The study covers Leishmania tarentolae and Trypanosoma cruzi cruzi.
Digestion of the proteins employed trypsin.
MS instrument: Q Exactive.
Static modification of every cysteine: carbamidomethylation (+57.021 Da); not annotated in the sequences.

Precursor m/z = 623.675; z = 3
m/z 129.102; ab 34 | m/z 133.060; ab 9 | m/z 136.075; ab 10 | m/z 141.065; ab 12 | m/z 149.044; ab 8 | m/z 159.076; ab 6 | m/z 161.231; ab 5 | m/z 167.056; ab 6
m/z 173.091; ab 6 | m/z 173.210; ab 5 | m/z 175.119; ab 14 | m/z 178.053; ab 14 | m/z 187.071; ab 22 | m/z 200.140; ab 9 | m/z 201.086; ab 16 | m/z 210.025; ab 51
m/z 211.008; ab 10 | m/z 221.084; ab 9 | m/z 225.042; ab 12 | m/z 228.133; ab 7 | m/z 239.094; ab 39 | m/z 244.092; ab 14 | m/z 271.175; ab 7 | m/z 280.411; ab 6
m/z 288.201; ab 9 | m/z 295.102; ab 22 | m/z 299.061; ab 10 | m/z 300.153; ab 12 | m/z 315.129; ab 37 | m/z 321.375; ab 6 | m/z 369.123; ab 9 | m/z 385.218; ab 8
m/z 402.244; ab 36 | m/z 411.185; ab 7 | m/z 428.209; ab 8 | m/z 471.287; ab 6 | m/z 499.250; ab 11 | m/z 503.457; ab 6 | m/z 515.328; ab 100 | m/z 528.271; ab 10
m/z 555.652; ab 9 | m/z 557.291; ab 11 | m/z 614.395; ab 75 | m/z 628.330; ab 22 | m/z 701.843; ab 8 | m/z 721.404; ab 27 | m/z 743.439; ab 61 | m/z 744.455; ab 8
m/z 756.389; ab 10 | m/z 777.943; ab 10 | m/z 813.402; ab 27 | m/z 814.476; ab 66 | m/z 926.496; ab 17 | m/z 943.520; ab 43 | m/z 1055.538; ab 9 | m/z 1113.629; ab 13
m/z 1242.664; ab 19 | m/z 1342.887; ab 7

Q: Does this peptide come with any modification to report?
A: No, none.

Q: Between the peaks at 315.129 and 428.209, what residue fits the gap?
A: Measured gap 113.080 versus residue mass 113.084: a match to leucine or isoleucine (L/I).

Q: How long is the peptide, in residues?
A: It contains 17 residues.

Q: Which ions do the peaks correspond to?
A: 175.119 is y1, 288.201 is y2, 402.244 is y3, 515.328 is y4, 614.395 is y5, 743.439 is y6, 814.476 is y7, 943.520 is y8, 1113.629 is y10, 1242.664 is y11, 721.404 is y13(2+), 777.943 is y14(2+), 187.071 is b2, 315.129 is b3, 428.209 is b4, 499.250 is b5, 756.389 is b7, 813.402 is b8, 926.496 is b9, 1055.538 is b10, 528.271 is b10(2+), 271.175 is y2-NH3, 385.218 is y3-NH3, 411.185 is b4-NH3, 159.076 is a2, 173.091 is internal EA-CO, 200.140 is internal AK, 201.086 is internal EA, 228.133 is internal IN, 244.092 is internal DQ, 300.153 is internal EGI

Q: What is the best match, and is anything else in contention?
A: ADQLAKEGIEAEVINLR (prob. 0.99)

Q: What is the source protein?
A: Pyruvate dehydrogenase E1 component subunit beta (C3747_20g79, A0A2V2XA32, Trypanosoma cruzi), residues 242 to 258; number of other genes with the same peptide: 2.

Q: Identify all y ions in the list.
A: y1, y2, y3, y4, y5, y6, y7, y8, y10, y11, y13 and y14.

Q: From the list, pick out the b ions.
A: b2, b3, b4, b5, b7, b8, b9 and b10.

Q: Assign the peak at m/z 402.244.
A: m/z 402.244 represents y3, namely the last 3 residues (NLR), charge 1+.